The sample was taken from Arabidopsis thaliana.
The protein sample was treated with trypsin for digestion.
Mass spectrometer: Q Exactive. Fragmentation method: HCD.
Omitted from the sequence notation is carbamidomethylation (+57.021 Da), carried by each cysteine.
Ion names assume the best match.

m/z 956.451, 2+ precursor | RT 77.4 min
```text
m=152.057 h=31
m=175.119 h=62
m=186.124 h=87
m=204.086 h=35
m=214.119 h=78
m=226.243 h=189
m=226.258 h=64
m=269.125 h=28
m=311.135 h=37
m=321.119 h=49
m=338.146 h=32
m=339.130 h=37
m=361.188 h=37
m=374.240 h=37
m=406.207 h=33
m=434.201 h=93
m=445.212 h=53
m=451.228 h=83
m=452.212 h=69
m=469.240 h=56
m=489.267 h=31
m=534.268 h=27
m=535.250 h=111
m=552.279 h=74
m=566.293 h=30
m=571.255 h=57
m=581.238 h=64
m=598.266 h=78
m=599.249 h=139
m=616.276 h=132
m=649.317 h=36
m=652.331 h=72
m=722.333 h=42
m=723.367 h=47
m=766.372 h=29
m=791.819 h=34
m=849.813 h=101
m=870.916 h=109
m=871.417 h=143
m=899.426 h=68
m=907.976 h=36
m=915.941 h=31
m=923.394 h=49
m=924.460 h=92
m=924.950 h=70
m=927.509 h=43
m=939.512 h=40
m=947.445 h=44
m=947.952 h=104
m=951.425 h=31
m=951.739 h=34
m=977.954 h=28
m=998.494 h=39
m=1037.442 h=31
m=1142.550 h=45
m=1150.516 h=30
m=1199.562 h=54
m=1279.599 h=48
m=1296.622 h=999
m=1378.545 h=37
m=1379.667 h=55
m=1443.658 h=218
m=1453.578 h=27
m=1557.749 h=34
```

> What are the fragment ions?
b3 269.13; b4-H2O 338.15; b4-NH3 339.13; y3 374.24; internal SFQA 434.20; internal PSLM[Oxidation] 445.21; b5-H2O 451.23; b5-NH3 452.21; b5 469.24; y4 489.27; b6-CH4SO 552.28; b6-H2O 598.27; b6-NH3 599.25; b6 616.28; y5 652.33; y13^2 722.33; y6 723.37; y16^2 870.92; y16^2 isotope 871.42; y17^2 899.43; prec-H2O^2 947.45; y8 998.49; y10 1142.55; y11 1199.56; y12-NH3 1279.60; y12 1296.62; y13-CH4SO 1379.67; y13 1443.66

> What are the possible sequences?
NGPSLM[Oxidation]PGGSFQAYDNIK (99%)

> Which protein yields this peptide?
6-phosphogluconate dehydrogenase, decarboxylating 1, chloroplastic (PGD1, Q9SH69), residues 142 to 159; it is shared, with other genes numbering 2.